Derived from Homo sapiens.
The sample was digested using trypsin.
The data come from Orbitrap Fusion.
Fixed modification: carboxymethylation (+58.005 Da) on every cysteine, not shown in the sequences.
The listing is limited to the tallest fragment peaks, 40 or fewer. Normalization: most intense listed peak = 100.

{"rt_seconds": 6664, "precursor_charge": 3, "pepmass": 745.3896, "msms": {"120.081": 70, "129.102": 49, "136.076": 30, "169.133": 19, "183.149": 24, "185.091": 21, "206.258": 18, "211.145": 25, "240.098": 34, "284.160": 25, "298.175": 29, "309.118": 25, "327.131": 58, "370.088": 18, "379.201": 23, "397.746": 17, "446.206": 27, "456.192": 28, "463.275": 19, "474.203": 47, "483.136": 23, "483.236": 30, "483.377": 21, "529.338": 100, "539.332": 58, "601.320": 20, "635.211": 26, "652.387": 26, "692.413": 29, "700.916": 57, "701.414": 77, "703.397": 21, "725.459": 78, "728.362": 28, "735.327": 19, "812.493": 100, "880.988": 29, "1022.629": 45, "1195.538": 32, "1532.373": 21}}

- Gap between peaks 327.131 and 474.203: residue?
  Measured gap 147.072 versus residue mass 147.068: a match to phenylalanine (F).

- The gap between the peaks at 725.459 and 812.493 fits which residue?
  The difference is 87.034, which corresponds to serine (S), residue mass 87.032.

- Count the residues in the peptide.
  The peptide is 21 residues long.

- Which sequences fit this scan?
  1. (-17.03)-QQSFCAKPPPSPLSPVPSVVK: 99%

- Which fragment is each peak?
  120.081 immonium F, 129.102 y1-18, 183.149 PL-28 internal, 185.091 PS internal, 211.145 PL internal, 240.098 b2, 284.160 SPV internal, 298.175 SPL internal, 309.118 b3-18, 327.131 b3, 379.201 PPPS internal, 397.746 y8-18^2+, 446.206 a4, 456.192 b4-18, 474.203 b4, 529.338 y5, 635.211 b5, 652.387 y13^2+, 700.916 y14^2+, 701.414 y14^2+ iso1, 725.459 y7, 812.493 y8, 880.988 y17^2+, 1022.629 y10

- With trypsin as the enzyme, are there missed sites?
  No missed sites.

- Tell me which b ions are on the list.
  b2, b3, b4 and b5.